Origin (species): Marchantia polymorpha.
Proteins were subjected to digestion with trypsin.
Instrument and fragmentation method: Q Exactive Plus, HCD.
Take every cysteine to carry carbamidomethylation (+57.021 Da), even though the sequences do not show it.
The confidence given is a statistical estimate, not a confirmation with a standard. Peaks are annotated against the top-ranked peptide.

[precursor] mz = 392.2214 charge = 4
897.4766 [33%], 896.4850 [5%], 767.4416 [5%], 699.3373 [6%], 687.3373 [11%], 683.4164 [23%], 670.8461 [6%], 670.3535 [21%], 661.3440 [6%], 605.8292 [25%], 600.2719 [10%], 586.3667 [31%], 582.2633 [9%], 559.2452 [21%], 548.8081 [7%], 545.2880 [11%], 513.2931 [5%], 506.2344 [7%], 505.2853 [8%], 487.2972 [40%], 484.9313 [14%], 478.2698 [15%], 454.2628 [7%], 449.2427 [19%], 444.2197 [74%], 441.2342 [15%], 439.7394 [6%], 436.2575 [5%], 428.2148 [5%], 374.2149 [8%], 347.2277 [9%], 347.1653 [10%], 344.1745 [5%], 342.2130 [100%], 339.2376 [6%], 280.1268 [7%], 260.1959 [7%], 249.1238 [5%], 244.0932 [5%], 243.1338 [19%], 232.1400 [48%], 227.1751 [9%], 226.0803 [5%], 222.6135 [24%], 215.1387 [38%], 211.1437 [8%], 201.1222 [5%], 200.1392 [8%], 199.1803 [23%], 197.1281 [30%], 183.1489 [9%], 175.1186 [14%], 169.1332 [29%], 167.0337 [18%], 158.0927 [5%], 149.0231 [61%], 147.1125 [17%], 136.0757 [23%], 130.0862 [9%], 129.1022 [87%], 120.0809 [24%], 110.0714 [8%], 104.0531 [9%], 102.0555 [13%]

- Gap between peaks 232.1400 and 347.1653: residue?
  Observed 115.0253, residue mass 115.0269, matched to aspartate (D).

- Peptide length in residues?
  A total of 14 residues.

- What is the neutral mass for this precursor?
  Mass (neutral) 1564.856 Da, computed as (m/z − 1.00728) × 4.

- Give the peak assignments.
  175.1186 y1+, 232.1400 y2+, 347.1653 y3+, 444.2197 y4+, 222.6135 y4++, 559.2452 y5+, 280.1268 y5++, 687.3373 y6+, 344.1745 y6++, 897.4766 y8+, 449.2427 y8++, 513.2931 y9++, 548.8081 y10++, 605.8292 y11++, 670.3535 y12++, 484.9313 y13+++, 227.1751 b2+, 158.0927 y1-NH3+, 661.3440 y12-H2O++, 199.1803 a2+, 339.2376 internal KPL, 428.2148 internal LENA, 454.2628 internal PLKD, 102.0555 immonium E

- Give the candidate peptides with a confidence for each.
  ILENAKPLKDPDGR
Assignment confidence: confident
Probable second peptide in the scan: SDRPGSVMSLK, 3+, precursor 392.87. Ions: 147.1125 y1+, 260.1959 y2+, 347.2277 y3+, 478.2698 y4+, 600.2719 b6+, 699.3373 b7+